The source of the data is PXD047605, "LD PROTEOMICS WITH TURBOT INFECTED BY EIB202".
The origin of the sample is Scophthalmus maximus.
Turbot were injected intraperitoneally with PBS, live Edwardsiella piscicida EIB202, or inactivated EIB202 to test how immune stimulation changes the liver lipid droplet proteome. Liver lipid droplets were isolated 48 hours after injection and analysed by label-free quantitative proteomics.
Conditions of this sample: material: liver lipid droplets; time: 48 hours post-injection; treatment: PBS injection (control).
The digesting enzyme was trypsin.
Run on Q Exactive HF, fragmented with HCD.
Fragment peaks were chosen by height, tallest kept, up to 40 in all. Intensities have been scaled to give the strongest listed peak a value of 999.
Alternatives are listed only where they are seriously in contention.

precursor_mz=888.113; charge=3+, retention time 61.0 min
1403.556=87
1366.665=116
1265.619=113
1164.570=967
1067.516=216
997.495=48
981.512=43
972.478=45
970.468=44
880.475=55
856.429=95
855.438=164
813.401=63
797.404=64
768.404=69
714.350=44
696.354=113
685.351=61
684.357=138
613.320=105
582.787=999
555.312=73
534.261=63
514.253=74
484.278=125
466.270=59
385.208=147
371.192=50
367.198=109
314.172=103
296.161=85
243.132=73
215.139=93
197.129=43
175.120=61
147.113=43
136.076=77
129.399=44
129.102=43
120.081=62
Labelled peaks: 175.120 (y1), 768.404 (y6), 855.438 (y7), 970.468 (y8), 1067.516 (y9), 534.261 (y9^2), 1164.570 (y10), 582.787 (y10^2), 1265.619 (y11), 1366.665 (y12), 243.132 (b2), 314.172 (b3), 385.208 (b4), 484.278 (b5), 555.312 (b6), 684.357 (b7), 880.475 (b9), 296.161 (b3-18), 367.198 (b4-18), 466.270 (b5-18), 215.139 (a2), 197.129 (PV internal), 371.192 (AVAE internal), 514.253 (PVTSE internal), 613.320 (PVTSEV internal), 120.081 (imm(F)), 136.076 (imm(Y))
Best candidate: ELAAVAEPVTSEVTTPPDSPSYFVR (0.99)
Modifications: none
Calculated mass: 2661.3174 Da
Intensity explained: 84%
Backbone bonds with an ion: 15 of 24
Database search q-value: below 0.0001
Measured neutral mass: 2661.317 Da
Residues whose order the peaks leave open: E1-L2, P8-V9, T10-V13, P20-V24